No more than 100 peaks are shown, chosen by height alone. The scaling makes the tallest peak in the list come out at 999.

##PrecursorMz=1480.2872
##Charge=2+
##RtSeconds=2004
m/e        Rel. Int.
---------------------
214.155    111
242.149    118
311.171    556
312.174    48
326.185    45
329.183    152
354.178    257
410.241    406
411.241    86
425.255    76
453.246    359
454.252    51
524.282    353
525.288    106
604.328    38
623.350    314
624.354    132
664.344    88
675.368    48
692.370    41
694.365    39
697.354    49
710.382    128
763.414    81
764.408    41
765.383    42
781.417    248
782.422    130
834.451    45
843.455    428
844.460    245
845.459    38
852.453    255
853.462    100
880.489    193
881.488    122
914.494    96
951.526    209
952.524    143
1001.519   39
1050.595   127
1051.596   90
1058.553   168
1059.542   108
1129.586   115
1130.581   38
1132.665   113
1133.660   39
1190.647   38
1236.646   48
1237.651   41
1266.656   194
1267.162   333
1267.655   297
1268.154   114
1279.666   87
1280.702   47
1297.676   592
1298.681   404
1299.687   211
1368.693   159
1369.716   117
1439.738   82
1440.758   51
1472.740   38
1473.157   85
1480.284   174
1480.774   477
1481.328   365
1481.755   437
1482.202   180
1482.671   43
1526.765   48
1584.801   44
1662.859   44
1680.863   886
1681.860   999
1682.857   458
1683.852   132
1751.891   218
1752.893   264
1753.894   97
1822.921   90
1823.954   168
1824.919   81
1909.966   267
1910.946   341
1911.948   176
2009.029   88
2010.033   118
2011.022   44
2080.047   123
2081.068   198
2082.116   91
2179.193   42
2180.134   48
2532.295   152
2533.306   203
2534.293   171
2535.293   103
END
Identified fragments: y5 at 604.33, y6 at 675.37, y8 at 843.46, y9 at 914.49, y10 at 1001.52, y11 at 1058.55, y12 at 1129.59, y14 at 1297.68, y15 at 1368.69, y16 at 1439.74, y17 at 1526.77, y19 at 1680.86, y20 at 1751.89, y21 at 1822.92, y22 at 1909.97, y23 at 2009.03, y24 at 2080.05, y30 at 2532.30, y30^2 at 1266.66, b2 at 242.15, b3 at 329.18, b8 at 710.38, b9 at 781.42, b10 at 880.49, b11 at 951.53, b12 at 1050.60, b20 at 1662.86, y14-H2O at 1279.67, b3-H2O at 311.17, b4-H2O at 410.24, b8-H2O at 692.37, b9-H2O at 763.41, b14-H2O at 1190.65, a2 at 214.16, prec^2 at 1480.28, internal PAGGA at 354.18, internal PAGGAV at 453.25, b3-H2O 13C at 312.17, b4-H2O 13C at 411.24, internal PAGGAV 13C at 454.25, b9 13C at 782.42, y8 13C at 844.46, y8 13C2 at 845.46, b10 13C at 881.49, b11 13C at 952.52, b12 13C at 1051.60, y12 13C at 1130.58, y30^2 13C at 1267.16, y30^2 13C2 at 1267.66, y30^2 13C3 at 1268.15, y14 13C at 1298.68, y14 13C2 at 1299.69, prec^2 13C at 1480.77, y19 13C at 1681.86, y19 13C2 at 1682.86, y19 13C3 at 1683.85, y20 13C at 1752.89, y20 13C2 at 1753.89, y23 13C at 2010.03, y23 13C2 at 2011.02, y24 13C at 2081.07, y30 13C at 2533.31, y30 13C2 at 2534.29, y30 13C3 at 2535.29
ID: [+57.0215]-LASVPAGGAVAVSAAPGSAAPAAGSAPAAAEEKK
Probability correct: 70%

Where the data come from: Organism: Homo sapiens. Sample details: strain: HEK293T; material: cells; treatment: paclitaxel (mitotic arrest); time: mitosis; medium: DMEM with 10% fetal bovine serum; extract: anti-FLAG immunoprecipitation, in-gel digest. enzyme=trypsin. Instrument: Q Exactive HF (fragmentation by HCD).